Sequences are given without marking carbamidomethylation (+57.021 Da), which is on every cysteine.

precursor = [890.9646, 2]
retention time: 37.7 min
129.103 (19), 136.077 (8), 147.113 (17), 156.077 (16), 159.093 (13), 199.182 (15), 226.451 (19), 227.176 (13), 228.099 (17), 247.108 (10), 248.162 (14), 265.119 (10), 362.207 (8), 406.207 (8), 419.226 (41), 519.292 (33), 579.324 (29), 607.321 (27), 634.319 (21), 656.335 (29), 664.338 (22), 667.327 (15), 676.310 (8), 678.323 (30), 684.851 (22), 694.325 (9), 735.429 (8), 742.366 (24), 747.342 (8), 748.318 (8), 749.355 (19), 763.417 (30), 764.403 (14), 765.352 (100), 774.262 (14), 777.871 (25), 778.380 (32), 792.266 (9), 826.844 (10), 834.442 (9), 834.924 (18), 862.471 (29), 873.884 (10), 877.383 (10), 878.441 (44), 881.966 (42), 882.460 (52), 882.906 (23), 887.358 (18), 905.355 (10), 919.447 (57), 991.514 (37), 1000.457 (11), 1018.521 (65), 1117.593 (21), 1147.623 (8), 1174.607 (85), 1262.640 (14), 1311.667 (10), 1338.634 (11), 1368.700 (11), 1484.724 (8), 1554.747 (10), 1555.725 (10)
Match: LLADGHGVVGLDDLSSGR (0.99)
Mods: none | Calculated monoisotopic mass: 1779.9115 Da | Precursor error: +1.8 ppm | Intensity explained: 54% | Bond coverage: 12 of 17 | Observed mass: 1779.915 Da | Residues whose order the peaks leave open: G10-L11, S15-R18
Peak labels: 199.182 = a2, 227.176 = b2, 406.207 = y4, 519.292 = y5, 579.324 = a6, 607.321 = b6, 634.319 = y6, 656.335 = y13^2+, 664.338 = b7, 684.851 = y14^2+, 742.366 = y15^2+, 749.355 = y7, 763.417 = b8, 777.871 = y16^2+, 778.380 = y16^2+ M+1, 862.471 = b9, 881.966 = parent-H2O^2+, 882.460 = parent-NH3^2+, 919.447 = y9, 1018.521 = y10, 1117.593 = y11, 1147.623 = b12, 1174.607 = y12, 1262.640 = b13, 1311.667 = y13, 1368.700 = y14, 1554.747 = y16

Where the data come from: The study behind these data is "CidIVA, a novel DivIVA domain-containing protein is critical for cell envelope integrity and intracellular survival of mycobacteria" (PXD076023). Sample details: organism: Mycobacterium smegmatis; material: cell lysate immunoprecipitate; treatment: anti-FLAG pull-down; time: 12 h growth. Enzyme: trypsin. The instrument was orbitrap, and the fragmentation method was HCD.